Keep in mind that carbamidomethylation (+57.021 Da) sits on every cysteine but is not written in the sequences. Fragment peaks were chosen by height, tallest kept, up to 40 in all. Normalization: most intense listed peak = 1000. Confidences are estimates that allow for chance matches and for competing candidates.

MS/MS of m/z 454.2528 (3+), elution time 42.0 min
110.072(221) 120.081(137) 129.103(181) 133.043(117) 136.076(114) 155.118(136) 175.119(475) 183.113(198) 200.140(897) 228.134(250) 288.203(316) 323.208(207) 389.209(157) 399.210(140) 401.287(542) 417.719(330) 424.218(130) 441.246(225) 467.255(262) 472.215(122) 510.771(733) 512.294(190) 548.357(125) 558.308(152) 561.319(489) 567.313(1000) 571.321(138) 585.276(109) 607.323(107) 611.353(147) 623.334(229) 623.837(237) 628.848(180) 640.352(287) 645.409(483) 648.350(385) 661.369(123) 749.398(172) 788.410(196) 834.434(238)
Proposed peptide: NLLSVGHQLSHR, 0.85 / NLLSVGHQSLHR, 0.05
The fragments do not clearly separate these candidates.
Modifications: none
Formula: C58H97N21O17
Theoretical neutral mass: 1359.7371 Da
Matched intensity: 51%
Residues the ladder does not order: N1-L2, S10-H11
Peak annotations (top candidate):
imm. H	110.072
y1	175.119
a2	200.140
b2	228.134
b3-H2O	323.208
y6²⁺	389.209
y3	399.210
y7²⁺	417.719
y8²⁺	467.255
y9²⁺	510.771
y4	512.294
y10-H2O²⁺	558.308
y10²⁺	567.313
y5	640.352
y7	834.434

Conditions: The sample was prepared from Homo sapiens. Sample details: strain: U2OS; material: cells; method: Q Exactive HF. Protease: trypsin. The data were collected using HCD fragmentation.